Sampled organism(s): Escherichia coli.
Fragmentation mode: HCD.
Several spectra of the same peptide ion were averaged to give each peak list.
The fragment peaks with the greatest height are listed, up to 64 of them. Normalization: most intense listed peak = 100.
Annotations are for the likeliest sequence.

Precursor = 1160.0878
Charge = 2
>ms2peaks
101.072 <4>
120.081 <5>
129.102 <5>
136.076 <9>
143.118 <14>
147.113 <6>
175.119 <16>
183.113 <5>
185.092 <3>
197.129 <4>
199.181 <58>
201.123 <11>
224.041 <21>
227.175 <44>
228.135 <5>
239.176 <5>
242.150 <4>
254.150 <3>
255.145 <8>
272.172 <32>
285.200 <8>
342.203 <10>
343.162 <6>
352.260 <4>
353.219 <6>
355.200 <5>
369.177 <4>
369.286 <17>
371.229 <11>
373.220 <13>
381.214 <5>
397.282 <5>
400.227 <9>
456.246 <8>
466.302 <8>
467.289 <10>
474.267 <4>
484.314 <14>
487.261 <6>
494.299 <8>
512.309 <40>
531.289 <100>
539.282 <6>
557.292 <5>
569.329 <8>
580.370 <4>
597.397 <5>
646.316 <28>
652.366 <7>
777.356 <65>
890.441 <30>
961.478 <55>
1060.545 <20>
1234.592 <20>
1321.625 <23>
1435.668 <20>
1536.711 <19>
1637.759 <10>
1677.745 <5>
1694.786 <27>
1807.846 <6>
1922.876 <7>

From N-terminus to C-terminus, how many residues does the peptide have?
It has 22 residues.

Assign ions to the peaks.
{"175.119": "y1", "199.181": "a2", "227.175": "b2", "255.145": "y2-NH3", "272.172": "y2", "342.203": "internal-IDL", "369.286": "a4", "373.220": "y3", "397.282": "b4", "474.267": "y4", "484.314": "a5", "494.299": "b5-H2O", "512.309": "b5", "531.289": "y5", "646.316": "y6", "777.356": "y7", "890.441": "y8", "961.478": "y9", "1060.545": "y10", "1234.592": "y11", "1321.625": "y12", "1435.668": "y13", "1536.711": "y14", "1637.759": "y15", "1677.745": "y16-NH3", "1694.786": "y16"}

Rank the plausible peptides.
IIGIDLGTTNSC(+71.04)VAIMDGTTPR
Certainty: 0.99
Also possible: none found

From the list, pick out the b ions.
b2, b4 and b5.

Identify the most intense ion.
The peak at m/z 531.289 is the ion y5, which here means the last 5 residues (GTTPR), charge 1+.